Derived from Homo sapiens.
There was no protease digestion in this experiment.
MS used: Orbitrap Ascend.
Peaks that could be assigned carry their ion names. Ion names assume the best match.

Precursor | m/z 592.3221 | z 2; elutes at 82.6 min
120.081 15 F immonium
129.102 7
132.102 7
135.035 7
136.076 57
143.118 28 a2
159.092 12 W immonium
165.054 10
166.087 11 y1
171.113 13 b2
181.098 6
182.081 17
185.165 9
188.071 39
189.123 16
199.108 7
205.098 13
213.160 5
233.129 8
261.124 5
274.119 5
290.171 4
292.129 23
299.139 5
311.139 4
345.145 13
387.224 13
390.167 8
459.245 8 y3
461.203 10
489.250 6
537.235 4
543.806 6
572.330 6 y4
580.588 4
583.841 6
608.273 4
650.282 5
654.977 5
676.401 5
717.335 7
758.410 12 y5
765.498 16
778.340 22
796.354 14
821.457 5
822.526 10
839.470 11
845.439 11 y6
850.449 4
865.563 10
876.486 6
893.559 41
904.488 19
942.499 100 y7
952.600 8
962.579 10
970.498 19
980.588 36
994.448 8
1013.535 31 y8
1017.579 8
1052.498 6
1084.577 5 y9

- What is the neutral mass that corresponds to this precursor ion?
  Neutral mass = 2 × (m/z − 1.00728) = 1182.630 Da.

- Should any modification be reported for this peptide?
  Modifications to report: none.

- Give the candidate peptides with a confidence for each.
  {"VAAPSWLHRF": "firm, 99%"}
Probably mixed in: FPYEASTPTGI (2+), giving 132.102 y1, 189.123 y2, 290.171 y3, 387.224 y4, 537.235 b4, 608.273 b5, 796.354 b7, 994.448 b9